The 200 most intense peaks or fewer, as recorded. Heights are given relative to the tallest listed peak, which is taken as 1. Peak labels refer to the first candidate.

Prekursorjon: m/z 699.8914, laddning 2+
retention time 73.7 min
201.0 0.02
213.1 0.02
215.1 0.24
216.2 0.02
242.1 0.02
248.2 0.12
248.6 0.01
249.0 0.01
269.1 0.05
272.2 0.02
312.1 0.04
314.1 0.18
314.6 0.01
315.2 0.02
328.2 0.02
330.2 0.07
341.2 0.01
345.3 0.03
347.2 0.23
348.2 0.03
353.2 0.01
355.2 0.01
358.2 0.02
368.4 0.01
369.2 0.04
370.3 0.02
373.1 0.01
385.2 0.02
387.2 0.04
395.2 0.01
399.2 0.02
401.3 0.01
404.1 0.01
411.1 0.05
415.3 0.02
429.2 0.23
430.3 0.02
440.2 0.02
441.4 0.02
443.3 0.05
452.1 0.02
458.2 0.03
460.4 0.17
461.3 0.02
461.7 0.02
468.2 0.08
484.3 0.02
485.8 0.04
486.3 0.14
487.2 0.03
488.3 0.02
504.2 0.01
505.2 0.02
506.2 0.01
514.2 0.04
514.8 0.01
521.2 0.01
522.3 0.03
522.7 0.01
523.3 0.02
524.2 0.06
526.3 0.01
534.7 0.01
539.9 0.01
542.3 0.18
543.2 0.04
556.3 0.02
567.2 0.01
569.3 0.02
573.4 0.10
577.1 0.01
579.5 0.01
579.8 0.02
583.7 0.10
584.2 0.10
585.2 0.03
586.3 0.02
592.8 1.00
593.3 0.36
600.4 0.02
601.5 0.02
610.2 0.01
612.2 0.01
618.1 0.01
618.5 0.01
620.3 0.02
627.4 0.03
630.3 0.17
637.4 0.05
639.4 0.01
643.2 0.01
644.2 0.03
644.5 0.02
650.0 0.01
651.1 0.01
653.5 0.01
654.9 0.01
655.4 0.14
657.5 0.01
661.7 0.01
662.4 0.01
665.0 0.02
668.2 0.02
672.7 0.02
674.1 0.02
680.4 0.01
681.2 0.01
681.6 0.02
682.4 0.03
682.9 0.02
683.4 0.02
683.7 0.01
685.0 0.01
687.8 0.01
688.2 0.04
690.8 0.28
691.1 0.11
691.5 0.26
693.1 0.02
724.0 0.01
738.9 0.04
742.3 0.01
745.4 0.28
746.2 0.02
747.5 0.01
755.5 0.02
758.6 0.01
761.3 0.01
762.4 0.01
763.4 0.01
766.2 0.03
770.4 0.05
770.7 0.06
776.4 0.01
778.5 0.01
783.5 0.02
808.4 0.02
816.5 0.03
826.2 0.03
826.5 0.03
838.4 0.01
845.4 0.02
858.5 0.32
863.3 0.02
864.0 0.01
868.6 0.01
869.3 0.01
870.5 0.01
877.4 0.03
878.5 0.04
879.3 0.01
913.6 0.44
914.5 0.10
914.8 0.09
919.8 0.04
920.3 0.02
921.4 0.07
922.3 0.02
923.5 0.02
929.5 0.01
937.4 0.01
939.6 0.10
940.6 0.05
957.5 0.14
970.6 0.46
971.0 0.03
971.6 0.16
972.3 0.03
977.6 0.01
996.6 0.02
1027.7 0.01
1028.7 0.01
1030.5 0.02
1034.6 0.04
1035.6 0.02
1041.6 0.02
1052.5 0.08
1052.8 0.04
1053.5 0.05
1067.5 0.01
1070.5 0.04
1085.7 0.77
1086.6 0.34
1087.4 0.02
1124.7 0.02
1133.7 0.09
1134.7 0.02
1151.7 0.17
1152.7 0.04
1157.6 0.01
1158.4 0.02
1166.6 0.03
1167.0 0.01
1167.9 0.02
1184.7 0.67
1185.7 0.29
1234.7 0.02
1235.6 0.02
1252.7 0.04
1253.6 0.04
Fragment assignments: b2 at 215.1, y2 at 248.2, b3 at 314.1, y3-NH3 at 330.2, y3 at 347.2, b4-H2O at 411.1, b4 at 429.2, b4 isotope at 430.3, y4-NH3 at 443.3, a5 at 458.2, y4 at 460.4, y4 isotope at 461.3, b5-H2O at 468.2, b5 at 486.3, b5 isotope at 487.2, y5 at 573.4, y12²⁺ at 592.8, y6-NH3 at 627.4, y6 at 644.5, parent-H2O²⁺ at 690.8, b9-H2O at 808.4, y8 at 816.5, b9 at 826.5, y9 at 913.6, y9 isotope at 914.5, b10-H2O at 921.4, b10-H2O isotope at 922.3, b10 at 939.6, b10 isotope at 940.6, y10 at 970.6, b11-H2O at 1034.6, b11-H2O isotope at 1035.6, y11 at 1085.7, y11 isotope at 1086.6, b12-H2O at 1133.7, b12-H2O isotope at 1134.7, b12 at 1151.7, b12 isotope at 1152.7, y12-H2O at 1166.6, y12 at 1184.7, y12 isotope at 1185.7, b13-H2O at 1234.7, b13-H2O isotope at 1235.6, b13 at 1252.7, b13 isotope at 1253.6
Leading candidate: TIVDGPDGAIIVTK, firm, 99%
Calculated mass: 1397.7766 Da
Precursor error: -6.0 ppm
Explained intensity: 57%
Backbone bonds with an ion: 11 of 13
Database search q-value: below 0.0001

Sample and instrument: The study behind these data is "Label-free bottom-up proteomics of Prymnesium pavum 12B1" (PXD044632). Species of origin: Prymnesium parvum. Sample conditions: strain: 12B1; material: lyophilized cell pellet; extract: tryptic peptides (urea/SDS lysate). The proteins were cleaved with trypsin. Acquisition: CID on Orbitrap Fusion. The fragment scans are low resolution (about ±0.5 m/z).